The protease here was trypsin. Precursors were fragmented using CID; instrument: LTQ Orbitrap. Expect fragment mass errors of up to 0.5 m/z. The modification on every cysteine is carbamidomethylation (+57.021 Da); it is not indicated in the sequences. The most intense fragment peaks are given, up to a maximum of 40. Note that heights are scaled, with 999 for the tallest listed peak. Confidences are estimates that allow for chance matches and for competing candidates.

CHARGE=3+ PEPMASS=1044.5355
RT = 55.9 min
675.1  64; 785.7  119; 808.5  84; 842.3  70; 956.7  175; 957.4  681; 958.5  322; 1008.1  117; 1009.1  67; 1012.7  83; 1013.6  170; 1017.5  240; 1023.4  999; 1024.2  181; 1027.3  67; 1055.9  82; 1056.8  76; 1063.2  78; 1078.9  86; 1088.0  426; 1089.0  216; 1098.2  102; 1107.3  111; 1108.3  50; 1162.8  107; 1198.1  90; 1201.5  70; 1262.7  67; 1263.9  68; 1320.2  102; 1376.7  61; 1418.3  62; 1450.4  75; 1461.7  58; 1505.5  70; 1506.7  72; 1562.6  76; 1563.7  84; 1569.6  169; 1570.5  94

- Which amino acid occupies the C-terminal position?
  Lysine [K].

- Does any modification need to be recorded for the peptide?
  Yes: oxidation on M26.

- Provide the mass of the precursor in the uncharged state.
  3130.585 Da, from (m/z − 1.00728) × 3.

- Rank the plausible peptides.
  RSESGVIIDPFFLTPDHLVAEAENLM[Oxidation]SK, 99%

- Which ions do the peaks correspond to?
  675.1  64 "unknown"; 785.7  119 "y14^2"; 808.5  84 "unknown"; 842.3  70 "b8"; 956.7  175 "b17^2 or y17-H2O^2"; 957.4  681 "b9"; 958.5  322 "b9 M+1"; 1008.1  117 "y9"; 1009.1  67 "y9 M+1"; 1012.7  83 "b18^2"; 1013.6  170 "unknown"; 1017.5  240 "unknown"; 1023.4  999 "unknown"; 1024.2  181 "unknown"; 1027.3  67 "unknown"; 1055.9  82 "unknown"; 1056.8  76 "unknown"; 1063.2  78 "unknown"; 1078.9  86 "y19-H2O^2"; 1088.0  426 "y19^2"; 1089.0  216 "unknown"; 1098.2  102 "b20^2"; 1107.3  111 "y10"; 1108.3  50 "y10 M+1"; 1162.8  107 "b21^2"; 1198.1  90 "b22^2"; 1201.5  70 "b11"; 1262.7  67 "b23^2"; 1263.9  68 "unknown"; 1320.2  102 "b24^2"; 1376.7  61 "unknown"; 1418.3  62 "unknown"; 1450.4  75 "unknown"; 1461.7  58 "b13"; 1505.5  70 "unknown"; 1506.7  72 "unknown"; 1562.6  76 "b14"; 1563.7  84 "b14 M+1"; 1569.6  169 "y14"; 1570.5  94 "y14 M+1"

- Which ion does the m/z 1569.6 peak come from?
  Ion: y14. m/z: 1569.6. Corresponds to the last 14 residues (PDHLVAEAENLMSK), charge 1+.

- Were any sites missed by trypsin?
  Total missed: 1 (after R1).

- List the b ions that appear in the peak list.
  b8, b9, b11, b13, b14, b18, b20, b21, b22, b23 and b24.